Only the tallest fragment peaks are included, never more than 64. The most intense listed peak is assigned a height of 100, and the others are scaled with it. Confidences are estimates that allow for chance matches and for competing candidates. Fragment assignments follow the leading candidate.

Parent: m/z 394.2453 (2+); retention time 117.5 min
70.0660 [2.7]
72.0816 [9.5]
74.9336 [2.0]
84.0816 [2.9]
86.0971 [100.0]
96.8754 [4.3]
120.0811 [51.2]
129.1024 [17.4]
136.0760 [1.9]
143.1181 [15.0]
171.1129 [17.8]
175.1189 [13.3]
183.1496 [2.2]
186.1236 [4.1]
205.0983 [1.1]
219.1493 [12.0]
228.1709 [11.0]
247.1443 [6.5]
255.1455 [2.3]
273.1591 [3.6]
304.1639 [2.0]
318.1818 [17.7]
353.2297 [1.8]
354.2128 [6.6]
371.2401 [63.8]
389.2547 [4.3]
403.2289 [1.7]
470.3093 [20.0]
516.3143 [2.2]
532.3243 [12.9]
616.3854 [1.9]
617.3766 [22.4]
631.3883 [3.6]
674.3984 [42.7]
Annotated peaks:
  175.1189 y1
  371.2401 y3
  470.3093 y4
  617.3766 y5
  674.3984 y6
  171.1129 b2
  318.1818 b3
  353.2297 y3-H2O
  354.2128 y3-NH3
  143.1181 a2
  205.0983 internal GF
  219.1493 internal FV-CO
  247.1443 internal FV
  304.1639 internal GFV
  70.0660 Imm-P
  72.0816 Imm-V
  86.0971 Imm-L/I
  120.0811 Imm-F
Suggested sequence: LGFVPVR - high
Formula: C38H62N10O8; Precursor mass error: +1.1 ppm; Intensity explained: 84%; Cleavages seen: 5 of 6; Neutral mass: 786.476 Da; Cleavage: one end was not made by the enzyme

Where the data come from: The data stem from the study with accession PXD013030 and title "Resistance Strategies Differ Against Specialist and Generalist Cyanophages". Conditions of this sample: organism: Synechococcus; treatment: cyanophage infection. Digestion of the proteins employed trypsin. Instrument: Q Exactive, HCD.